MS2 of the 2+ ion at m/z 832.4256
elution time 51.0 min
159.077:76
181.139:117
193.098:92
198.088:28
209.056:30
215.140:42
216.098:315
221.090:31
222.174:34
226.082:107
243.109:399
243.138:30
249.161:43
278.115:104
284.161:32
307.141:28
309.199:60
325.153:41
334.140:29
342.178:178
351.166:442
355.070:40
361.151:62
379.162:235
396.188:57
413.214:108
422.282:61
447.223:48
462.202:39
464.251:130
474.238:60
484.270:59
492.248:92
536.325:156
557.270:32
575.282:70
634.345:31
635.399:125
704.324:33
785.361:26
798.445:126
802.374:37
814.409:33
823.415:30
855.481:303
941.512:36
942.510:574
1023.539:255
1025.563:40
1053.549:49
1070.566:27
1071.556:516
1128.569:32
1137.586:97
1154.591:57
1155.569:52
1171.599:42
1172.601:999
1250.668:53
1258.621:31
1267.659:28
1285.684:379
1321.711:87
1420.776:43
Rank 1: TGGYLTESGYVNLQR[+6.0201]
Match probability: 99%
Mods: a heavy SILAC label on R15 | Mass error: +3.5 ppm | Matched intensity: 68% | Cleavages seen: 12 of 14 | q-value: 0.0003 | From protein: 5'-3' exoribonuclease 2 (XRN2, Q9H0D6) | Observed mass: 1662.837 Da | Order not shown by the fragments: T1-G2, G9-Y10
Labelled peaks: {"b2+": 159.08, "y1+": 181.14, "b3-H2O+": 198.09, "internal LT": 215.14, "b3+": 216.10, "internal GGY": 278.12, "y2+": 309.20, "a4+": 351.17, "b4-H2O+": 361.15, "b4+": 379.16, "y3+": 422.28, "a5+": 464.25, "b5-H2O+": 474.24, "b5+": 492.25, "y4+": 536.33, "b6-H2O+": 575.28, "y11-H2O++": 634.35, "y5+": 635.40, "b7-H2O+": 704.32, "p-H2O++": 823.42, "y7+": 855.48, "y8+": 942.51, "y9-H2O+": 1053.55, "y9+": 1071.56, "y10-H2O+": 1154.59, "y10-NH3+": 1155.57, "y10+": 1172.60, "y11+": 1285.68}

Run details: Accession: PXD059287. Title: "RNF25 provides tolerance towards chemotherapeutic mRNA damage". The sample comes from Homo sapiens. Proteolysis was carried out with trypsin. Tandem mass spectra were obtained on Q Exactive Plus by means of HCD fragmentation.